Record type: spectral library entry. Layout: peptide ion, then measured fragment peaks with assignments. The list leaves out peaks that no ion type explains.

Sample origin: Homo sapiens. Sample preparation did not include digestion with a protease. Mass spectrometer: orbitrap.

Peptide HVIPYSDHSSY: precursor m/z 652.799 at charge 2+
```text
110.072: 999 (imm H)
136.076: 101 (imm Y)
209.140: 958 (a2+)
225.098: 71 (int HS)
237.135: 931 (b2+)
332.208: 909 (b3-H2O+)
350.219: 435 (b3+)
493.204: 156 (y4+)
600.245: 73 (int PYSDH)
687.274: 47 (int PYSDHS)
695.259: 76 (y6+)
812.396: 66 (b7+)
937.361: 97 (y8-H2O+)
955.381: 656 (y8+)
1050.454: 71 (y9-H2O+)
1068.462: 389 (y9+)
```
Estimated confidence: 0.99